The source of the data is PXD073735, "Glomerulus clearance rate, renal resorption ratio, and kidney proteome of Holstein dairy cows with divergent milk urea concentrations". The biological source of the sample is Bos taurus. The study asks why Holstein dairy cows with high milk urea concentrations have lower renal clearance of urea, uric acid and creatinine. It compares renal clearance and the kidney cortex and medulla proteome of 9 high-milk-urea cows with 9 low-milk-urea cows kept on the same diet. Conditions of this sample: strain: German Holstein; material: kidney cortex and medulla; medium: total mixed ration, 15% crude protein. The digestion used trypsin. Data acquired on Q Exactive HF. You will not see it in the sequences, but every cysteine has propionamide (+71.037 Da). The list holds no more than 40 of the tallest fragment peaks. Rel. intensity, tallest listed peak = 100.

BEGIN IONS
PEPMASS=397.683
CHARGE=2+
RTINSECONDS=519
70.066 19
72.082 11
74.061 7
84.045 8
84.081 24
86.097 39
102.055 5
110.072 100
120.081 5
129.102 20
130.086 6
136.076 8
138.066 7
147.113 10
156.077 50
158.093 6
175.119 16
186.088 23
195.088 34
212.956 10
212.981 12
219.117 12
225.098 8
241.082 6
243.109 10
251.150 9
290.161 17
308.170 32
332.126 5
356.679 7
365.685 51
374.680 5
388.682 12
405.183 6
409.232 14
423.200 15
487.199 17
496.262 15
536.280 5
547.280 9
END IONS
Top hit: HGIPM[+15.9949]SH
Conf.: 95%
Bonds covered: 4 of 6
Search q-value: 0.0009
Neutral mass: 793.351 Da
Specificity: one end was not made by the enzyme
Order not fixed by the main ion series: H1-G2, P4-M5
What each peak is:
- 156.077: y1
- 243.109: y2
- 487.199: y4
- 195.088: b2
- 308.170: b3
- 138.066: y1-H2O
- 225.098: y2-H2O
- 423.200: y4-CH4SO
- 536.280: y5-CH4SO
- 290.161: b3-H2O
- 365.685: precursor-CH4SO^2+
- 388.682: precursor-H2O^2+
- 332.126: PM[+15.9949]S internal
- 70.066: imm. P
- 86.097: imm. L/I
- 110.072: imm. H